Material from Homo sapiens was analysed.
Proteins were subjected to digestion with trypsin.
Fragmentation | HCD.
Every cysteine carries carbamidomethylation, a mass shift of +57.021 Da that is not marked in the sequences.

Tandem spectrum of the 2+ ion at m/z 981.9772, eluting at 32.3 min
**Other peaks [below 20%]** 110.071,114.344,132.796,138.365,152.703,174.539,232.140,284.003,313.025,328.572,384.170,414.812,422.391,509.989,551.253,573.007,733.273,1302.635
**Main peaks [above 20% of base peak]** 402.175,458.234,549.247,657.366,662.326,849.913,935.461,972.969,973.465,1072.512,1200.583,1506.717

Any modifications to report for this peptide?
Yes, it bears deamidation on Q14.

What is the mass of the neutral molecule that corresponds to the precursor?
1961.940 Da. Working: subtract the proton mass 1.00728 from the m/z, then multiply by 2.

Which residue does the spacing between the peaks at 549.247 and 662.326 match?
gap=113.079; residue=leucine or isoleucine (L/I); residue mass=113.084

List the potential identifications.
YTHFLTQHYDAKPQ(+0.98)GR
Probability correct: 0.99

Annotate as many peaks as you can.
110.071 imm H | 232.140 y2 | 384.170 b3-H2O | 402.175 b3 | 458.234 y4 | 549.247 b4 | 657.366 y6 | 662.326 b5 | 849.913 y14^2+ | 935.461 y8 | 972.969 p-H2O^2+ | 973.465 p-NH3^2+ | 1072.512 y9 | 1200.583 y10

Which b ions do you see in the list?
b3, b4 and b5.

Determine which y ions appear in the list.
y2, y4, y6, y8, y9, y10 and y14.